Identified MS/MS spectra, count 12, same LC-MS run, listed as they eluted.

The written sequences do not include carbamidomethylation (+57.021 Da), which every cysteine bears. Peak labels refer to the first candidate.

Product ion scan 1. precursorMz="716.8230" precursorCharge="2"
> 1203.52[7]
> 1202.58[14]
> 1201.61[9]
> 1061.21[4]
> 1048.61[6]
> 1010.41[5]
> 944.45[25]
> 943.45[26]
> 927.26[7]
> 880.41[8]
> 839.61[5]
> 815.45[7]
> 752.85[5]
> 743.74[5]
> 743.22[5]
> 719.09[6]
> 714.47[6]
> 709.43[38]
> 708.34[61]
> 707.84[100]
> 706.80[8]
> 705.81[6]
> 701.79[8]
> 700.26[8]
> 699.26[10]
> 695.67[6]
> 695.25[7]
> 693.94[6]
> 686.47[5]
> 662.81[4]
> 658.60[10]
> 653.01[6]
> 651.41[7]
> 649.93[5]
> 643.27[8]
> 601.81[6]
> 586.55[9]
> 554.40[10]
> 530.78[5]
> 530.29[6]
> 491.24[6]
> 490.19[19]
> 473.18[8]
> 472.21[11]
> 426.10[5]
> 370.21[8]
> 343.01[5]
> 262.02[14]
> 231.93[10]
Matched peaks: 231.93 y2 | 262.02 b2 | 426.10 y4 | 472.21 b4-H2O or y8²⁺ | 490.19 b4 | 491.24 b4 iso1 | 554.40 y5 | 586.55 y10²⁺ | 643.27 y11²⁺ | 707.84 precursor-H2O²⁺ | 714.47 y6 | 815.45 y7 | 943.45 y8 | 1201.61 b10
Best candidate: FNIDQTCQGHGR (near certain)

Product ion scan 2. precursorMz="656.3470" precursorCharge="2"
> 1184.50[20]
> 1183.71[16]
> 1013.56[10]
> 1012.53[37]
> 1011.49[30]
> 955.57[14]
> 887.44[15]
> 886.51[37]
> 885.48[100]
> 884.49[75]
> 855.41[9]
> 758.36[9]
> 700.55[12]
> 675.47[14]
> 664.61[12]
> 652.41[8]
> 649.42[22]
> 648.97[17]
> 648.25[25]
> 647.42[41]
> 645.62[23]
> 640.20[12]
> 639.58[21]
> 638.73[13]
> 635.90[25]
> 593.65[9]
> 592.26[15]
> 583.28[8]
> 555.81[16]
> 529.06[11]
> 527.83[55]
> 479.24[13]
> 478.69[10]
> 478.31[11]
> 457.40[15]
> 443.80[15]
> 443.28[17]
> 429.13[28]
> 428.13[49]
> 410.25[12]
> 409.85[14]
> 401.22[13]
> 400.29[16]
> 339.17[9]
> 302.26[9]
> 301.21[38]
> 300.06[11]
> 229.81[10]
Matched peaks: 301.21 y3 | 339.17 b4-H2O | 400.29 a5 | 410.25 b5-H2O | 428.13 b5 | 457.40 y4 | 478.31 y9²⁺ | 527.83 y10²⁺ | 583.28 b12²⁺ or y11-H2O²⁺ | 592.26 y11²⁺ | 647.42 precursor-H2O²⁺ | 700.55 y6 | 855.41 b9 | 884.49 y8 | 955.57 y9 | 1011.49 b10 | 1183.71 y11
Best candidate: GAEVAPSGWRPGK (near certain)

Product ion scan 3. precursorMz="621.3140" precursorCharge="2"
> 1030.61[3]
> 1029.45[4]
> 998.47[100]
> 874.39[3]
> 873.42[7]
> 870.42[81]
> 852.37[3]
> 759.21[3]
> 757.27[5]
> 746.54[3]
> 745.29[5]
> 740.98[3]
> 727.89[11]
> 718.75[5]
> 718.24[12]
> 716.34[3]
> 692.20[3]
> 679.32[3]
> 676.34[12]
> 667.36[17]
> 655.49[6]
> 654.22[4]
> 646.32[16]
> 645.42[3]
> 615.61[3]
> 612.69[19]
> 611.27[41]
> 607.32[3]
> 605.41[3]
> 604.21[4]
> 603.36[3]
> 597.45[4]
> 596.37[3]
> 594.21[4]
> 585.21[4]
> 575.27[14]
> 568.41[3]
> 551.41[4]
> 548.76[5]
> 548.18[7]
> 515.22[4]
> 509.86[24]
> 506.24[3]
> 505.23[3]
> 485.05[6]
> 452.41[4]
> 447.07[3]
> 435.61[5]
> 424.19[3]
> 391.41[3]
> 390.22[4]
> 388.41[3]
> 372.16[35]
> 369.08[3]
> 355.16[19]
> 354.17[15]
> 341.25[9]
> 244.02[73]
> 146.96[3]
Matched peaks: 146.96 y1 | 244.02 y2 | 354.17 y3-H2O | 355.16 y3-NH3 | 372.16 y3 | 424.19 b4 | 655.49 y6 | 757.27 b7 | 852.37 b8-H2O | 870.42 b8 | 998.47 b9
Best candidate: NDGHYGLIQPQ (near certain)

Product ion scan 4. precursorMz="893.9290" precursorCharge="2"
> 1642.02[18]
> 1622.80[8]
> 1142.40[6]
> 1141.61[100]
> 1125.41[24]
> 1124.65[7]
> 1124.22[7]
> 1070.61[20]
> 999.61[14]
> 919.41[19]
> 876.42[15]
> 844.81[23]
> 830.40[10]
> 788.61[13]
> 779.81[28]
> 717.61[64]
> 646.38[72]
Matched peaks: 646.38 y8 | 717.61 y9 | 788.61 y10 | 844.81 y18²⁺ | 919.41 y11 | 999.61 b9 | 1070.61 b10 | 1124.65 b11-NH3 | 1141.61 b11 | 1622.80 b18-H2O
Best candidate: VMSTTNYAMAAGGASAGVK (very likely)

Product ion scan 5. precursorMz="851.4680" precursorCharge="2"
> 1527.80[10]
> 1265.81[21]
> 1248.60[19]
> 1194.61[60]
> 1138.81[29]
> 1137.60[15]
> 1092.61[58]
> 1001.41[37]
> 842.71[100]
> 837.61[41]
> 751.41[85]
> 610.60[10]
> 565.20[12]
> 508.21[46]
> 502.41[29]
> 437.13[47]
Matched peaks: 437.13 y3 | 508.21 y4 | 565.20 y5 | 610.60 b6 or y12²⁺ | 837.61 b9 | 842.71 precursor-H2O²⁺ | 1092.61 y11 | 1137.60 b12 | 1194.61 b13 | 1248.60 b14-NH3 | 1265.81 b14 | 1527.80 b16
Best candidate: ILIAAQGLGTAQGAFDR (very likely)

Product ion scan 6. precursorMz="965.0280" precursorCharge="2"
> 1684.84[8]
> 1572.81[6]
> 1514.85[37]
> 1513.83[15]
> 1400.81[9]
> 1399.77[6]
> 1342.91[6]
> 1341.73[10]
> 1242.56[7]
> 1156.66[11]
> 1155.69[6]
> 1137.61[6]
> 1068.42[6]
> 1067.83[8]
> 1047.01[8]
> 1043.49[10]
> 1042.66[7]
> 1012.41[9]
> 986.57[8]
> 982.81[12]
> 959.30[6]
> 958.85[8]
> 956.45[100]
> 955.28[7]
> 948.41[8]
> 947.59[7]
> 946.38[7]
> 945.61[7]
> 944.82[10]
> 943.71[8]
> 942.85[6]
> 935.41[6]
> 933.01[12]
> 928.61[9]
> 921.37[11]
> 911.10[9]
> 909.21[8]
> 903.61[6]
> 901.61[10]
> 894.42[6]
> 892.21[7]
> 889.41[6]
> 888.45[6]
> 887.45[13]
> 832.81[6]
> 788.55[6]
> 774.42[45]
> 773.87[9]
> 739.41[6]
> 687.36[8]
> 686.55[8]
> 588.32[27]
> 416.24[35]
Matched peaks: 416.24 y4 | 588.32 y6 | 687.36 y7 | 774.42 y8 | 887.45 y9 | 888.45 y9 iso1 | 956.45 precursor-H2O²⁺ | 986.57 y10 | 1042.66 b10 | 1137.61 b11-H2O | 1155.69 b11 | 1242.56 b12 | 1341.73 b13 | 1342.91 b13 iso1 | 1513.83 b15 | 1572.81 y16 | 1684.84 y17-NH3
Best candidate: KVELSETGVVLSVGDGIAR (very likely)

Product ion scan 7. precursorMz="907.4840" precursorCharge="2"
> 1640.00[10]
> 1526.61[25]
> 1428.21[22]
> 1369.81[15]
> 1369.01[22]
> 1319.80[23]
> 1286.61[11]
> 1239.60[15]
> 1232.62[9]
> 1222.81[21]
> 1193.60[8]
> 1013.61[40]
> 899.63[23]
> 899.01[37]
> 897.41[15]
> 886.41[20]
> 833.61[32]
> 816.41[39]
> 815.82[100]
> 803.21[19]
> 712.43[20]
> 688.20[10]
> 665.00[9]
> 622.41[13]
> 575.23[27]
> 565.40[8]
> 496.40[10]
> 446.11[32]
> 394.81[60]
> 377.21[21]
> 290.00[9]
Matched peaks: 290.00 y2 | 377.21 b4-H2O | 446.11 y4 | 496.40 b5 | 565.40 b6-H2O | 575.23 y5 | 688.20 y6 | 712.43 b7 | 815.82 y15²⁺ | 1013.61 b10 | 1239.60 b12 | 1640.00 b16
Best candidate: IAPLTSESVDLIEGVDR (near certain)

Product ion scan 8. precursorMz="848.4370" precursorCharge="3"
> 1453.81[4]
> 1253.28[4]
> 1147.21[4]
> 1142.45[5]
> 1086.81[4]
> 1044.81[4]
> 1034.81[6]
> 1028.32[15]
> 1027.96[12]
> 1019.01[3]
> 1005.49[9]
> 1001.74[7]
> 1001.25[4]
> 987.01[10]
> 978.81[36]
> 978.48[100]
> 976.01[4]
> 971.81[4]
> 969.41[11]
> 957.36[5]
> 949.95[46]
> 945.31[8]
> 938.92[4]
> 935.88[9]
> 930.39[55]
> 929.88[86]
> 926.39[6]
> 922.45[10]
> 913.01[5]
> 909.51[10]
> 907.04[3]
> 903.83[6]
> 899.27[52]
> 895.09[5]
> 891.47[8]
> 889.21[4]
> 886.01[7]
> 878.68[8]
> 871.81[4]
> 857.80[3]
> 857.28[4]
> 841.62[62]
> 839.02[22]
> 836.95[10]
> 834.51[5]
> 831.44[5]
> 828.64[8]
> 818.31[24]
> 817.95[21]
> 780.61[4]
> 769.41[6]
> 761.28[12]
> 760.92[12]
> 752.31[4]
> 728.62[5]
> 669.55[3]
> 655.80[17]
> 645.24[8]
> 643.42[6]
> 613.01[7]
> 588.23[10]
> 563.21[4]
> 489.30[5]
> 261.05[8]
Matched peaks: 261.05 b2 | 489.30 b4 | 588.23 y5 or b5 | 645.24 b6 | 655.80 y12²⁺ | 760.92 y14²⁺ | 818.31 y15²⁺ | 871.81 b16²⁺ | 891.47 b8-H2O | 899.27 y16²⁺ | 909.51 b8 | 930.39 y8 | 949.95 y17²⁺ | 969.41 b18-H2O²⁺ or y18-H2O²⁺ | 978.48 y18²⁺ or b18²⁺ | 1005.49 b9-H2O | 1019.01 y19-H2O²⁺ | 1028.32 y19²⁺ | 1142.45 y21²⁺
Best candidate: FLEVVGTYNPLPDPAEVNLKGDR (very likely)

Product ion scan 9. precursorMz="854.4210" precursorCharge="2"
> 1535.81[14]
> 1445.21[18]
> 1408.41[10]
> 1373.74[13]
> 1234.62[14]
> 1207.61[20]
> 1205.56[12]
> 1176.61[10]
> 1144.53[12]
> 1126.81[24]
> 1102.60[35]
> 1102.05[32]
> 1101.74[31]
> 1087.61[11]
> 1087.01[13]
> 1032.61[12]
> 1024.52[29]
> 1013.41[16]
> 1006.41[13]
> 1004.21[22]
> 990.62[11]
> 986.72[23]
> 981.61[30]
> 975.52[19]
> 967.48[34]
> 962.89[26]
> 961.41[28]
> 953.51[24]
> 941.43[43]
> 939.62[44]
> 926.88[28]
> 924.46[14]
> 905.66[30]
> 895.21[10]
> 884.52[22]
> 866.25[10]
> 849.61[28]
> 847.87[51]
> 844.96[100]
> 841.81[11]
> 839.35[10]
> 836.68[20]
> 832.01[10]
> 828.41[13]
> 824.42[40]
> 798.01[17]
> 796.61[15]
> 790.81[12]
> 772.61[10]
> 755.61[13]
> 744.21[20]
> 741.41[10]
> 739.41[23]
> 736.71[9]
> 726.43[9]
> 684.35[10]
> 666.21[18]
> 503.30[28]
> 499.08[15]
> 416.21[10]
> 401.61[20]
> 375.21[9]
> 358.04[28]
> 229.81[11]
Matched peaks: 503.30 y4 | 684.35 b7 | 824.42 y7 | 844.96 precursor-H2O²⁺ | 884.52 b9 | 941.43 b10 | 953.51 y8 | 1024.52 y9 | 1205.56 b12 | 1373.74 b13-H2O
Best candidate: EGIGDVLAEGTYWAAR (very likely)

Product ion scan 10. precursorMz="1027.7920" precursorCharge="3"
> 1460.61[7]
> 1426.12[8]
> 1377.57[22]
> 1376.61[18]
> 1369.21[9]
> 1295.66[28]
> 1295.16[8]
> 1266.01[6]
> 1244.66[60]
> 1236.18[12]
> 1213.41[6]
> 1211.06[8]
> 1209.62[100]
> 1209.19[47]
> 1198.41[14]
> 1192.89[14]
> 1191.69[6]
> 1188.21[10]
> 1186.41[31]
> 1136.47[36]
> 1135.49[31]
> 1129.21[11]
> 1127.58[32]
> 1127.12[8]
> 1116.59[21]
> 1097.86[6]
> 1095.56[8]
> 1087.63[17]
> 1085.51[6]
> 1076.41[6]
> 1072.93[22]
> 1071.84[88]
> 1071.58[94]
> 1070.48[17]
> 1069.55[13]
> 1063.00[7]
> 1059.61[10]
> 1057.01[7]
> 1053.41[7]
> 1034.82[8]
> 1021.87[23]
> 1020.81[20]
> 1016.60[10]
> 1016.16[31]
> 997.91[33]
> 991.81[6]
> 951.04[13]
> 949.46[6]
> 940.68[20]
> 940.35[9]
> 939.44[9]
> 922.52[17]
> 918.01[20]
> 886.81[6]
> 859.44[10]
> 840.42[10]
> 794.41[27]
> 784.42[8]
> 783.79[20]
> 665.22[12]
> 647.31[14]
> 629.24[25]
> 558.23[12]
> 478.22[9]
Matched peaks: 647.31 b6-H2O | 665.22 b6 | 783.79 y13²⁺ | 794.41 b7-H2O | 840.42 y14²⁺ | 922.52 b8-H2O | 940.68 b8 or y16-H2O²⁺ | 949.46 y16²⁺ | 997.91 y17²⁺ | 1021.87 precursor-H2O³⁺ | 1059.61 a9 | 1069.55 b9-H2O | 1070.48 b9-NH3 | 1071.58 y18²⁺ | 1087.63 b9 | 1135.49 y19²⁺ | 1191.69 y10-H2O | 1209.19 y20²⁺ | 1209.62 y10 | 1244.66 y21²⁺ | 1295.16 y22²⁺ | 1376.61 y23²⁺ | 1426.12 y24²⁺
Best candidate: ETVYTAFQFPFALNQDDCSSKPDWSK (very likely)

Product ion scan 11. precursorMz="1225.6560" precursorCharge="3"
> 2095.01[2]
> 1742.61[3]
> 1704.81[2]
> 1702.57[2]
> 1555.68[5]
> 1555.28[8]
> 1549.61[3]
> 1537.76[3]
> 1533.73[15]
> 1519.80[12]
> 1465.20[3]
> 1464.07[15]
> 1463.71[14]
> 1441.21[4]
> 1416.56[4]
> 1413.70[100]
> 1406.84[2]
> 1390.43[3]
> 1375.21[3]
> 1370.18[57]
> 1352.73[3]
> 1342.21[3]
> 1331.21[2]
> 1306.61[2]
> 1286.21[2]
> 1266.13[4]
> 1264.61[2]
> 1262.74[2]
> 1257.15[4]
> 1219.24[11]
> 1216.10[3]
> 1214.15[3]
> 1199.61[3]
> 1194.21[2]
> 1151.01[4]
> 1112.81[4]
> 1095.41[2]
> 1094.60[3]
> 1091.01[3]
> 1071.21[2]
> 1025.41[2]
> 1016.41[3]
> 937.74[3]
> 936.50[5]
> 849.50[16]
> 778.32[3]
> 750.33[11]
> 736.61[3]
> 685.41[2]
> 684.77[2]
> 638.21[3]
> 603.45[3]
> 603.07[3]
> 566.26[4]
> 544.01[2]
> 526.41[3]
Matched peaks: 566.26 b6 | 684.77 y13²⁺ | 750.33 b8 | 849.50 b9 | 936.50 b10 | 1370.18 y25²⁺ | 1413.70 y26²⁺ | 1463.71 a15 or y27²⁺ | 1519.80 y28²⁺ | 1555.28 y29²⁺ | 1702.57 b33²⁺ | 2095.01 y19-H2O
Best candidate: NPLAAVALVSPLSEEAFHETTEGLGLLAQLPPHPR (very likely)

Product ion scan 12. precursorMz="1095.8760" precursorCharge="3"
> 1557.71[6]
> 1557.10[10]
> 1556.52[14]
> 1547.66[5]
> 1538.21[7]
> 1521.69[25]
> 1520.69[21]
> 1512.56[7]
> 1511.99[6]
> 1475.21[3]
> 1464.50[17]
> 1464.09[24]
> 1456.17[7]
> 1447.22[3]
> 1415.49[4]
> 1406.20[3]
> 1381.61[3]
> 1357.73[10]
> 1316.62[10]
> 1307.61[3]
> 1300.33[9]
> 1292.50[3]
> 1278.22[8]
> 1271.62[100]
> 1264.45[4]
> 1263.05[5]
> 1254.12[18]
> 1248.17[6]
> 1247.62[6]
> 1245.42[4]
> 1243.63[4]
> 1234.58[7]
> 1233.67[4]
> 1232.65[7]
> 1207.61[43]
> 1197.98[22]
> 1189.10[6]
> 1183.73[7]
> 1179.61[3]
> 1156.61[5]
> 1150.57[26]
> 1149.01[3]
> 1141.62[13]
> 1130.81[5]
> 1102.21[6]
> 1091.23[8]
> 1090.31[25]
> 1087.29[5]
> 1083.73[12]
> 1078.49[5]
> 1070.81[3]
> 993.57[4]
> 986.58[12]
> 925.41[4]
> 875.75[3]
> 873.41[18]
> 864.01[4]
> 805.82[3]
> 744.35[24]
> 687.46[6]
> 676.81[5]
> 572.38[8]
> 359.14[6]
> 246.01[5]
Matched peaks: 246.01 y2 | 359.14 y3 | 572.38 y5 | 687.46 y6 | 744.35 y7 | 864.01 y17²⁺ | 873.41 y8 | 986.58 y9 | 1090.31 precursor-H2O³⁺ | 1141.62 b21-H2O²⁺ | 1150.57 b21²⁺ | 1197.98 b22-H2O²⁺ | 1247.62 y24²⁺ | 1271.62 b23²⁺ | 1300.33 b24²⁺ | 1357.73 b25²⁺ | 1464.09 b27²⁺ | 1520.69 b28²⁺ | 1556.52 b29²⁺
Best candidate: ERPFFDSLTTFMSSGPAVVMVLEGDNVIAR (very likely)

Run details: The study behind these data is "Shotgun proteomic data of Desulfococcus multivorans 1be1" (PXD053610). Species: Desulfococcus multivorans DSM 2059. Sample conditions: strain: 1be1 (DSM 2059); material: cells; extract: whole-cell lysate, tryptic digest (soluble proteins, shotgun). The peptides come from proteins digested with trypsin. MS/MS acquired on Bruker Daltonics amaZon series. The fragment scans are low resolution (about ±0.5 m/z).